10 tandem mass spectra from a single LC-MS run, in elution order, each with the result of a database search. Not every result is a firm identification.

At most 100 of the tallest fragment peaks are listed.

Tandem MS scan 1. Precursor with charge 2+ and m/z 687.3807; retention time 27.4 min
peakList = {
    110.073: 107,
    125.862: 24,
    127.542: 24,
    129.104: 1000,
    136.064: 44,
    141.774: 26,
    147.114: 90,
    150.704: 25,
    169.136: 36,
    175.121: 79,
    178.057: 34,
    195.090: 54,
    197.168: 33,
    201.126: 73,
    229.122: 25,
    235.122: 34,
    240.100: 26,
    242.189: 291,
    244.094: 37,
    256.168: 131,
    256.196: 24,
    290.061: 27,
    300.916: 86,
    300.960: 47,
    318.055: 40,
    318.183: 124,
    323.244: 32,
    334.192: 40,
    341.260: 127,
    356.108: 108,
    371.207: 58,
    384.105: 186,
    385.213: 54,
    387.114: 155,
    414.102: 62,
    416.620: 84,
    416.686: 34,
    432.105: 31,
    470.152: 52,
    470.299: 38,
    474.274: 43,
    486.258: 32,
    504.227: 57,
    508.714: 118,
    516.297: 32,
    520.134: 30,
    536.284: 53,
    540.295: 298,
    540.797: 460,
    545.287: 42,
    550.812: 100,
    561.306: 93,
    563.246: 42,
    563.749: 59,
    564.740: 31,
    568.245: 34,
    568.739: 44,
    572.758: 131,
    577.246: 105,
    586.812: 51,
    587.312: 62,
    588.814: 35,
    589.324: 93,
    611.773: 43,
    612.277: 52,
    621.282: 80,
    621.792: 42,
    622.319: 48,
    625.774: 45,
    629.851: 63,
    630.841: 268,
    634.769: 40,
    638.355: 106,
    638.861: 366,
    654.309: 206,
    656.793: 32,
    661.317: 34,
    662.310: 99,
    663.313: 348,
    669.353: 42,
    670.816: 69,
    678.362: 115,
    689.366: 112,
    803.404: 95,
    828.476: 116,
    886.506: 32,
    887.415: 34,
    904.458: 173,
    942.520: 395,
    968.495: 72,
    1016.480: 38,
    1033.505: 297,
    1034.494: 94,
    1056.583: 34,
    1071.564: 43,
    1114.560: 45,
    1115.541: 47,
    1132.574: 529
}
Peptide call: IKVETNGASGVGNK 0.99
Chemical formula: C57H100N18O21 | Monoisotopic mass: 1372.7310 Da
Interpreted peaks: 129.104 y_1-H2O | 1132.574 y_12 | 1033.505 y_11 | 242.189 b_2 | 630.841 y_13++ | 904.458 y_10 | 341.260 b_3 | 318.183 y_3 | 689.366 y_8 | 803.404 y_9 | 561.306 y_6 | 147.114 y_1 | 622.319 y_13-NH3++ | 1115.541 y_12-NH3 | 1114.560 y_12-H2O | 474.274 y_5 | 470.299 b_4 | 1016.480 y_11-NH3 | 1056.583 b_11 | 323.244 b_3-H2O

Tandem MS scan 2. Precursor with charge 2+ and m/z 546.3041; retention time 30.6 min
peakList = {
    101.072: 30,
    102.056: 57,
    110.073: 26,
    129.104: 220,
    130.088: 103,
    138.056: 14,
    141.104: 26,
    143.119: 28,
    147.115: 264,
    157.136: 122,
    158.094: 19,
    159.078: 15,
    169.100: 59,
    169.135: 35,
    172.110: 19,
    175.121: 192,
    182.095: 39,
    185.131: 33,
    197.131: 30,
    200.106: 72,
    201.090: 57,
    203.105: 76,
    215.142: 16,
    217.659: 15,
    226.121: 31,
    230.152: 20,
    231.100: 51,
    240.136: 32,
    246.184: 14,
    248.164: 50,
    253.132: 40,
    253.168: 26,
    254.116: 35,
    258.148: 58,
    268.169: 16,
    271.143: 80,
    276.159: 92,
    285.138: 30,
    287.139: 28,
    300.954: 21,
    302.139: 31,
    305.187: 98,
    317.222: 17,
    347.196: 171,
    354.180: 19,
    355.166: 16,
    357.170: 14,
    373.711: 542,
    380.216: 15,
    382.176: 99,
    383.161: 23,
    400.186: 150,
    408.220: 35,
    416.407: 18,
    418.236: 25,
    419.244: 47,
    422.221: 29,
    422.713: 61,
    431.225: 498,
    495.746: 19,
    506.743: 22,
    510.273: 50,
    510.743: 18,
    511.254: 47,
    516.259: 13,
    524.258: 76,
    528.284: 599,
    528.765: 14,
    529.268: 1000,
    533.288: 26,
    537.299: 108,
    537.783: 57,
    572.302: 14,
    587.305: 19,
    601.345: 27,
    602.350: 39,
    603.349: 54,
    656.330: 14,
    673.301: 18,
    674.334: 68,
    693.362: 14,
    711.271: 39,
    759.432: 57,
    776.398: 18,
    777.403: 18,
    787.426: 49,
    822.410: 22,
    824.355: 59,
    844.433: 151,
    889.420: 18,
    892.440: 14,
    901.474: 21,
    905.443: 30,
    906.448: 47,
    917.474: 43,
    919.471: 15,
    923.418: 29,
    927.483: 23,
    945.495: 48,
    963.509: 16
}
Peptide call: LREGMSIGTK 0.99
Chemical formula: C45H82N14O15S | Monoisotopic mass: 1090.5805 Da
Interpreted peaks: 147.115 y_1 | 129.104 y_1-H2O | 844.433 b_8 | 537.299 parent-H2O++ | 130.088 y_1-NH3 | 305.187 y_3 | 674.334 b_6 | 537.783 parent-NH3++ | 759.432 a_7 | 102.056 imm(E) | 248.164 y_2 | 787.426 b_7 | 945.495 b_9 | 253.168 b_2-NH3 | 927.483 b_9-H2O | 822.410 y_8 | 230.152 y_2-H2O | 587.305 b_5 | 656.330 b_6-H2O | 693.362 y_7

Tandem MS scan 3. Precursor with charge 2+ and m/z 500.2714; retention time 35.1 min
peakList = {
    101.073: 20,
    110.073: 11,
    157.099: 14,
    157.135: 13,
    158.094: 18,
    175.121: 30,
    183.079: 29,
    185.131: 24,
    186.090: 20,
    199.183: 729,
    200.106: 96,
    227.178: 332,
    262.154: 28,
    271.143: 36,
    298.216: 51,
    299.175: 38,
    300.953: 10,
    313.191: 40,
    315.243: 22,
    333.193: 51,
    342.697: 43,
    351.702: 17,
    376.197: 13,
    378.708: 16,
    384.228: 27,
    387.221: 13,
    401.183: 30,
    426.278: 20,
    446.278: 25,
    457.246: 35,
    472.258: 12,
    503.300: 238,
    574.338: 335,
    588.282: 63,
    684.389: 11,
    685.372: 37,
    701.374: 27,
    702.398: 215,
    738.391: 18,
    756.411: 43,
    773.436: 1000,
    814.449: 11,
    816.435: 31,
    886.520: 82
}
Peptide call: NALIPDNSR 0.90
Chemical formula: C41H70N14O15 | Monoisotopic mass: 998.5145 Da
Interpreted peaks: 588.282 y_5 | 299.175 b_3 | 175.121 y_1 | 262.154 y_2 | 701.374 y_6 | 186.090 b_2 | 158.094 a_2 | 738.391 b_7 | 376.197 y_3 | 814.449 y_7
Apparently also in the isolation window: IIAQAGLASR, charge 2, m/z 500.31; its peaks: 227.178 b_2 | 298.216 b_3 | 333.193 y_3 | 426.278 b_4 | 446.278 y_4 | 503.300 y_5 | 574.338 y_6 | 702.398 y_7 | 773.436 y_8 | 886.520 y_9

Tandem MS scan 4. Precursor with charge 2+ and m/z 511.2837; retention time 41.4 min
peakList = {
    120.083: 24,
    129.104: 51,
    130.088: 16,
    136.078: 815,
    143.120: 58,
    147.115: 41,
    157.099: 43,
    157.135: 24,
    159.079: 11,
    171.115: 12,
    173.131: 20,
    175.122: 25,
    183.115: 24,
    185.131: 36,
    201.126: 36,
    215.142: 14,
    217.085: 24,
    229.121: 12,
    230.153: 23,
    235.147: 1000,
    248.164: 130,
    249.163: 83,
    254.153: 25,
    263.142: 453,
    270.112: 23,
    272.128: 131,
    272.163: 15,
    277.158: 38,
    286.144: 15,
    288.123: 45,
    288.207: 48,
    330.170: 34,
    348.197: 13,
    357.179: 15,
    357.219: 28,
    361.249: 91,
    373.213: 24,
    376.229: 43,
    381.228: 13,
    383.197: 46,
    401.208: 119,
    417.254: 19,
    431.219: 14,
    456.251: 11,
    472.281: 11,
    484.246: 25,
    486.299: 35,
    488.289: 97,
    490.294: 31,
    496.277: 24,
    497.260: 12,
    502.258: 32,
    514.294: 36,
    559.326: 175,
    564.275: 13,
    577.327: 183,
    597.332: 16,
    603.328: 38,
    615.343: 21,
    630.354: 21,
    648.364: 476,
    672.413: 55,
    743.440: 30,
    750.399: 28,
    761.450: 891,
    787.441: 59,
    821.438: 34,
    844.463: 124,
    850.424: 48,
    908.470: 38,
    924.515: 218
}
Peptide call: ISAFSINNR 0.90
Chemical formula: C44H72N14O14 | Monoisotopic mass: 1020.5352 Da
Interpreted peaks: 603.328 y_5 | 908.470 y_8 | 201.126 b_2 | 821.438 y_7 | 750.399 y_6 | 254.153 b_3-H2O | 175.122 y_1 | 183.115 b_2-H2O | 120.083 imm(F) | 173.131 a_2 | 272.163 b_3

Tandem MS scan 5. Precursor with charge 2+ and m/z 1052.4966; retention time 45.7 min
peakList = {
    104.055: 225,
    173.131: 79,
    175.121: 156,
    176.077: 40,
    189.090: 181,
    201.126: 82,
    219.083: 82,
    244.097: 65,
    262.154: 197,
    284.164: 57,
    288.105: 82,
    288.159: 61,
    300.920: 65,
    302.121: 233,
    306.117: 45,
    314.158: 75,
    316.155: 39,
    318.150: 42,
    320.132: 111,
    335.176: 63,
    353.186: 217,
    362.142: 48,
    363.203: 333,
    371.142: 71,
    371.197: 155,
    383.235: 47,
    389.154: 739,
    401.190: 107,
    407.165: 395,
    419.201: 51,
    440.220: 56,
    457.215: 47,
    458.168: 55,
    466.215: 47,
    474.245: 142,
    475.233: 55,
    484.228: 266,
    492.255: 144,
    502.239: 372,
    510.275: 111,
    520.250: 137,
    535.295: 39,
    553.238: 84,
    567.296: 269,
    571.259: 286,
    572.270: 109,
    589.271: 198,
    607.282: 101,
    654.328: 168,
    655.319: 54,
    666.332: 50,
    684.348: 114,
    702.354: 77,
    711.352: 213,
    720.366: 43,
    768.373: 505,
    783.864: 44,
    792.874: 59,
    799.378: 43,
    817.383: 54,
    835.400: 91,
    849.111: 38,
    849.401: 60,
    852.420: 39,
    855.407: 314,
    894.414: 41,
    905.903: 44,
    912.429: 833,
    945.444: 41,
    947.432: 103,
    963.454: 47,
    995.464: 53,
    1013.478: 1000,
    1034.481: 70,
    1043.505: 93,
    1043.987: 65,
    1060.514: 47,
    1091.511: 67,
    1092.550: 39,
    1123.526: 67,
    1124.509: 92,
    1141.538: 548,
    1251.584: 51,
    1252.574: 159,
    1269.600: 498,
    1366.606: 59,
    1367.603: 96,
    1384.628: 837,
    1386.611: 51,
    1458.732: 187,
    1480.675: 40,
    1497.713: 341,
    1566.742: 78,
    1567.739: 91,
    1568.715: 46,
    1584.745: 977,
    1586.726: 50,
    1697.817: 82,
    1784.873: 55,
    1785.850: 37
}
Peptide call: TSMSISLDQQTGSGGSGFTSR 0.99
Chemical formula: C84H138N26O35S | Monoisotopic mass: 2102.9539 Da
Interpreted peaks: 1013.478 y_11 | 1584.745 y_16 | 1384.628 y_14 | 912.429 y_10 | 389.154 b_4-H2O | 1141.538 y_12 | 768.373 y_8 | 1269.600 y_13 | 407.165 b_4 | 502.239 b_5-H2O | 1497.713 y_15 | 363.203 y_3 | 855.407 y_9 | 567.296 y_5 | 302.121 b_3-H2O | 104.055 imm(M) | 711.352 y_7 | 589.271 b_6-H2O | 262.154 y_2 | 189.090 b_2 | 654.328 y_6 | 1252.574 y_13-NH3 | 175.121 y_1 | 492.255 a_5 | 520.250 b_5 | 510.275 y_4 | 320.132 b_3 | 607.282 b_6 | 1367.603 y_14-NH3 | 1124.509 y_12-NH3 | 835.400 b_8 | 1567.739 y_16-H2O M+1 | 288.105 internal SMS-H2O | 219.083 internal SM | 201.126 internal SI | 1697.817 y_17 | 173.131 internal SI-CO | 1566.742 y_16-H2O | 702.354 b_7-H2O | 1123.526 y_12-H2O | 1091.511 b_10 | 244.097 internal DQ | 1043.987 parent-NH3++ | 288.159 internal SIS | 1366.606 y_14-H2O | 792.874 y_16++ | 1784.873 y_18 | 817.383 b_8-H2O | 995.464 y_11-H2O | 1251.584 y_13-H2O | 419.201 internal SMSI | 963.454 b_9 | 306.117 internal SMS | 783.864 y_16-H2O++ | 720.366 b_7 | 894.414 y_10-H2O | 945.444 b_9-H2O | 1480.675 y_15-NH3 | 316.155 internal SLD

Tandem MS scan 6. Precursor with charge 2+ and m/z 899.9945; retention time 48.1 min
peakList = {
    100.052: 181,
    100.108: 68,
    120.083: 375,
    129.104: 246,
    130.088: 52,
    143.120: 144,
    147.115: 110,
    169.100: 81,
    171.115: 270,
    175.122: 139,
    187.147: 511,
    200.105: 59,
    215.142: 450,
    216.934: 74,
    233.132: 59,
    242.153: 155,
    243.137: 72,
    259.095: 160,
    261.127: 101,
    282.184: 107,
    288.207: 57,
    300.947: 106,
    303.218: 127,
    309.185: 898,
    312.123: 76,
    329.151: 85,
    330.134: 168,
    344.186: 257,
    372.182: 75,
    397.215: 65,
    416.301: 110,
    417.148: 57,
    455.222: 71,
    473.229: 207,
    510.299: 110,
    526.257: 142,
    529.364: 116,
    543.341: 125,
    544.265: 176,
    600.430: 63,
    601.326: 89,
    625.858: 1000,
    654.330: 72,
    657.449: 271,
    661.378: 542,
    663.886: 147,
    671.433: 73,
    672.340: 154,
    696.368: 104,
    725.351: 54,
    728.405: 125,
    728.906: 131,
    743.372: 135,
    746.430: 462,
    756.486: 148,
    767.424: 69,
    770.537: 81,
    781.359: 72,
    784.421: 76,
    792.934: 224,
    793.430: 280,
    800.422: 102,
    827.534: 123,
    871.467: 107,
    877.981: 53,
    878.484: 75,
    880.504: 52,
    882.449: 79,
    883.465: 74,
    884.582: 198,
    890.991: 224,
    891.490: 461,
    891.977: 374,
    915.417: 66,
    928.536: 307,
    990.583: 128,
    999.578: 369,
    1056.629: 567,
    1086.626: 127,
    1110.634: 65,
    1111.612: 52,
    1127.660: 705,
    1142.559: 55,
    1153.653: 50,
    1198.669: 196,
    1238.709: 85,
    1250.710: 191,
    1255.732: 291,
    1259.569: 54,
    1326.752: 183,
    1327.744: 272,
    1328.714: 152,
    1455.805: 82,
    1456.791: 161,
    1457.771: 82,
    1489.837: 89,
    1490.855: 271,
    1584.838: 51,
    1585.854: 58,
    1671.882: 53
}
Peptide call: unknown

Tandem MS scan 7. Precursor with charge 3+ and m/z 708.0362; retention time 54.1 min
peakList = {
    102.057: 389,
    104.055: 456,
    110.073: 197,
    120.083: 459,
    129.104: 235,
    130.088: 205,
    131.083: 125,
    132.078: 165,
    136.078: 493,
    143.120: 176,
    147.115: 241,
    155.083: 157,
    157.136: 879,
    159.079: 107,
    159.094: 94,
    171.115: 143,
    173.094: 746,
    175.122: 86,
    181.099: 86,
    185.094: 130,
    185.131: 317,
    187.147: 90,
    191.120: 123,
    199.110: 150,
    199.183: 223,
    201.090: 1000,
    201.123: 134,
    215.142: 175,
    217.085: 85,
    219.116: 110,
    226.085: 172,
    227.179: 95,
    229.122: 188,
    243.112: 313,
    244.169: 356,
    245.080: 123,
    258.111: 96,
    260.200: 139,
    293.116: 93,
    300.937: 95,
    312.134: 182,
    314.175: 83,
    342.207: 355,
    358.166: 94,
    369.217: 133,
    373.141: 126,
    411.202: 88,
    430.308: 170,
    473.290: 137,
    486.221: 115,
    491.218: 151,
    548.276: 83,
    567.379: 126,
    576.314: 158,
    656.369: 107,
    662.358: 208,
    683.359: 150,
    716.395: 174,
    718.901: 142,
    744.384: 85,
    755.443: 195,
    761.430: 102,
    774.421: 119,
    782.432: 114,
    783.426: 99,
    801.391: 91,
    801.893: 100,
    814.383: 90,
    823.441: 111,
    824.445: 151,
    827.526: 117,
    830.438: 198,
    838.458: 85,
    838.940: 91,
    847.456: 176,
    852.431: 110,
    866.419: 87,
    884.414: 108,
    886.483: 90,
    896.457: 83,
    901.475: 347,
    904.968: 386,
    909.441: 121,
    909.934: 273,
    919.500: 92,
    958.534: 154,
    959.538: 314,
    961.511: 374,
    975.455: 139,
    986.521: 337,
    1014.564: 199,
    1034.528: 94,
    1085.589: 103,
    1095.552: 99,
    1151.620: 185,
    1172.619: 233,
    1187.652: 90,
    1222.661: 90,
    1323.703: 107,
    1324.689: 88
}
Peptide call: AELDEQITAHLANGWAINR 0.99
Chemical formula: C92H144N28O30 | Monoisotopic mass: 2121.0603 Da
Interpreted peaks: 201.090 b_2 | 173.094 a_2 | 102.057 imm(E) | 904.968 y_16++ | 961.511 y_17++ | 901.475 y_8 | 243.112 internal ANG | 662.358 y_12++ | 1014.564 y_9 | 830.438 y_7 | 110.073 imm(H) | 1151.620 y_10 | 847.456 y_15++ | 716.395 y_6 | 576.314 y_10++ | 718.901 y_13++ | 473.290 y_4 | 373.141 internal DEQ | 774.421 y_14-NH3++ | 1323.703 y_12 | 358.166 internal ELD | 159.094 imm(W) | 838.940 y_15-NH3++ | 1222.661 y_11 | 175.122 y_1 | 314.175 b_3 | 896.457 y_16-NH3++

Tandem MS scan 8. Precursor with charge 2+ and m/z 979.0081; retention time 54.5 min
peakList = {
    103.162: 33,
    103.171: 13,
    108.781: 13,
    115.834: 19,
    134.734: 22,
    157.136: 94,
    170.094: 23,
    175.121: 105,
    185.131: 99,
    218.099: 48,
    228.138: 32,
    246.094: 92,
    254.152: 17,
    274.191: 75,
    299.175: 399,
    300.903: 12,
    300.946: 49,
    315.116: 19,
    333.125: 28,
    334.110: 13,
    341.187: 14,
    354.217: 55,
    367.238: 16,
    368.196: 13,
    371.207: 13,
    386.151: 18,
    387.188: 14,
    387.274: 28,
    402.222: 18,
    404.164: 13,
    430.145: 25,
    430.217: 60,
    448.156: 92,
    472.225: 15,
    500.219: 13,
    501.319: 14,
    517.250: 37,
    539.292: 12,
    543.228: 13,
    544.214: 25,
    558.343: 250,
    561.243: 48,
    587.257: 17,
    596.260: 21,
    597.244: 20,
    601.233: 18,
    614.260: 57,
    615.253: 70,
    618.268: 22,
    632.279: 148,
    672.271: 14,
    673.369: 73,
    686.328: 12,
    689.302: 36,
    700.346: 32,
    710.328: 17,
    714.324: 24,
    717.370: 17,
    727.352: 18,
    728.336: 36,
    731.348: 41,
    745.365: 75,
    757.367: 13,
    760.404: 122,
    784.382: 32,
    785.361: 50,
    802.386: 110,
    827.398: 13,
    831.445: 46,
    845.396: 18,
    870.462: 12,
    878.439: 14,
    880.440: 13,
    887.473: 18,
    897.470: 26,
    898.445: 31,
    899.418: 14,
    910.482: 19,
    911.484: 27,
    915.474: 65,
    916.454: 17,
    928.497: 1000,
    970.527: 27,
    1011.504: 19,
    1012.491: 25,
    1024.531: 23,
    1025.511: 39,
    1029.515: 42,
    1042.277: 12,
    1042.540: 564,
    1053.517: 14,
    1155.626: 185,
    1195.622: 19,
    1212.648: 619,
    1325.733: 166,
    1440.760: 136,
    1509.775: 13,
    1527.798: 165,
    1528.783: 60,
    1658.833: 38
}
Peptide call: AINMSDLGLNPASDGNIVR 0.99
Chemical formula: C81H137N25O29S | Monoisotopic mass: 1955.9735 Da
Interpreted peaks: 928.497 y_9 | 1212.648 y_12 | 1042.540 y_10 | 299.175 b_3 | 558.343 y_5 | 1155.626 y_11 | 1325.733 y_13 | 1527.798 y_15 | 632.279 b_6 | 1440.760 y_14 | 760.404 y_7 | 802.386 b_8 | 175.121 y_1 | 185.131 b_2 | 157.136 a_2 | 448.156 internal NMSD | 246.094 internal NM | 274.191 y_2 | 745.365 b_7 | 673.369 y_6 | 615.253 b_6-NH3 | 915.474 b_9 | 430.217 b_4 | 785.361 b_8-NH3 | 218.099 internal NM-CO | 831.445 y_8 | 1029.515 b_10 | 1025.511 y_10-NH3 | 1658.833 y_16 | 517.250 b_5 | 728.336 b_7-NH3 | 784.382 b_8-H2O | 228.138 internal IN | 898.445 b_9-NH3 | 387.274 y_3 | 333.125 internal NMS | 1012.491 b_10-NH3 | 1024.531 y_10-H2O | 1011.504 b_10-H2O | 910.482 y_9-H2O | 1195.622 y_12-NH3 | 315.116 internal NMS-H2O | 727.352 b_7-H2O | 402.222 a_4 | 887.473 a_9 | 717.370 a_7 | 501.319 y_4 | 500.219 b_5-NH3 | 334.110 internal MSD | 1509.775 y_15-H2O

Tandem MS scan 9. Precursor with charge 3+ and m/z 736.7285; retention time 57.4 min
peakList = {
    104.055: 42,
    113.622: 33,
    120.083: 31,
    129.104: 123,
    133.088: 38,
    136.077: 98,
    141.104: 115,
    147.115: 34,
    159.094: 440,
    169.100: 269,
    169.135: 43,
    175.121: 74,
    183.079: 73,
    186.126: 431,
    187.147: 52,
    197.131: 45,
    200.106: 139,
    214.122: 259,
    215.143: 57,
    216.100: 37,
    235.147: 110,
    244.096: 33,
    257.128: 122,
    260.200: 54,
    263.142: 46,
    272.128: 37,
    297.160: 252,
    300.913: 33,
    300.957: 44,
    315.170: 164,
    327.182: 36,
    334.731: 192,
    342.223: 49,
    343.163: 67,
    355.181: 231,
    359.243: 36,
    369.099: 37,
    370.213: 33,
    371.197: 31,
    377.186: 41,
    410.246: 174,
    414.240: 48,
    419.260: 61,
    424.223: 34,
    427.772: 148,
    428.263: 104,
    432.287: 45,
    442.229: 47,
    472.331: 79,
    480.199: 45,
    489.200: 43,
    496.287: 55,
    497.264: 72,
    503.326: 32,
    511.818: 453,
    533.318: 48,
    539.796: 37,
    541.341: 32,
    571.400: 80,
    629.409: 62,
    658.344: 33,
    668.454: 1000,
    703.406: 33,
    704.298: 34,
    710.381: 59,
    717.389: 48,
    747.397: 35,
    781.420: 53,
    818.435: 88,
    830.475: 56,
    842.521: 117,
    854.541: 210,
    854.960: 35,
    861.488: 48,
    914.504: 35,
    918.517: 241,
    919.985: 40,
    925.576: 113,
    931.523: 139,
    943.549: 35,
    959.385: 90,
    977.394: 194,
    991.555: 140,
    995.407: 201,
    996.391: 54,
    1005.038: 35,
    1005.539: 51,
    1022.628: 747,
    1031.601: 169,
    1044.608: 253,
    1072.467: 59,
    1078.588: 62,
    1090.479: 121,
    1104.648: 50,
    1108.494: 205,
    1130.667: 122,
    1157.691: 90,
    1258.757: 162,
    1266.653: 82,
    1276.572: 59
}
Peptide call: AQGLMTLNLGMSPLANVGQHR 0.90
Chemical formula: C93H158N30O28S2 | Monoisotopic mass: 2207.1303 Da
Interpreted peaks: 991.555 y_9 | 200.106 b_2 | 257.128 b_3 | 1266.653 y_12 | 175.121 y_1 | 183.079 b_2-NH3 | 497.264 y_4 | 1078.588 y_10 | 710.381 y_6 | 781.420 y_7 | 1005.539 y_19++ M+1 | 104.055 imm(M) | 919.985 y_17++ | 539.796 y_10++ | 1005.038 y_19++ | 747.397 y_14++ | 370.213 b_4

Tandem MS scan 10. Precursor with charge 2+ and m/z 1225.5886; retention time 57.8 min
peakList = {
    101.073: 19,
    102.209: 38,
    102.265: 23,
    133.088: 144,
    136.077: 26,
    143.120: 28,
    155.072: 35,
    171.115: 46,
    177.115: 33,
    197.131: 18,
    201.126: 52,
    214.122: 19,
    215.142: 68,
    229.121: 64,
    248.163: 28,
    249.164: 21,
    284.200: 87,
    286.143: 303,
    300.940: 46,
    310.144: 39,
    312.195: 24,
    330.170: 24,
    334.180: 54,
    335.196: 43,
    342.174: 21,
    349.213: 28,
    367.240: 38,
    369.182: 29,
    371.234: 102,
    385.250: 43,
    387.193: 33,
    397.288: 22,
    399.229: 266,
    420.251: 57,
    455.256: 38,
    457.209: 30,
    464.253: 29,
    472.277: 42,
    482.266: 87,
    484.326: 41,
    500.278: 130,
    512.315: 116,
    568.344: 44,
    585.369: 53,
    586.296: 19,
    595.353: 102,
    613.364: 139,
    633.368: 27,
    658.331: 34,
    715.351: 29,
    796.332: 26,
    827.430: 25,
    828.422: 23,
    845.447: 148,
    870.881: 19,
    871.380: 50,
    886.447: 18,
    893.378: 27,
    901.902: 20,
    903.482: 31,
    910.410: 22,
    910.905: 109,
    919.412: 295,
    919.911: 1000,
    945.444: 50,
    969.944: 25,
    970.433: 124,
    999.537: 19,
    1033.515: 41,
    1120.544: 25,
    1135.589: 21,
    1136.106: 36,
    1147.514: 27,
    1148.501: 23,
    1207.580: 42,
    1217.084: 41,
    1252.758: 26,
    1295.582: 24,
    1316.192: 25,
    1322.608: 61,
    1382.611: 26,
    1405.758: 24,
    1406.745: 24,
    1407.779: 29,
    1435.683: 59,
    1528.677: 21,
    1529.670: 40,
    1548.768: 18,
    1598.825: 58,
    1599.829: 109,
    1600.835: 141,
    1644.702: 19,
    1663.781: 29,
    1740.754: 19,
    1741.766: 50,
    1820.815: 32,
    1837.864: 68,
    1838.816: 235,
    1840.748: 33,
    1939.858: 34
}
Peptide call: DIGLLTPPDFSFSDTEENHSTK 0.99
Chemical formula: C107H160N26O40 | Monoisotopic mass: 2449.1285 Da
Interpreted peaks: 286.143 b_3 | 919.412 y_16++ | 399.229 b_4 | 613.364 b_6 | 512.315 b_5 | 910.905 y_16-NH3++ | 595.353 b_6-H2O | 371.234 a_4 | 284.200 internal IGL | 229.121 b_2 | 585.369 a_6 | 201.126 a_2 | 945.444 y_8 | 335.196 y_3 | 385.250 internal GLLT | 1217.084 parent-NH3++ | 310.144 internal PPD | 715.351 y_6 | 248.163 y_2 | 969.944 y_17++ | 312.195 internal LTP | 397.288 internal IGLL | 910.410 y_16-H2O++ | 1528.677 y_13 | 870.881 y_15++ | 1740.754 y_15 | 586.296 y_5

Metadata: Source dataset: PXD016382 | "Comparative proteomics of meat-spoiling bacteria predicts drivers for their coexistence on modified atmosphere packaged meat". Conditions of this sample: material: bacterial cells; medium: meat simulation medium; time: exponential growth phase. Enzymatic digestion was performed using trypsin. Fragmentation by HCD; spectra measured on Q Exactive HF-X.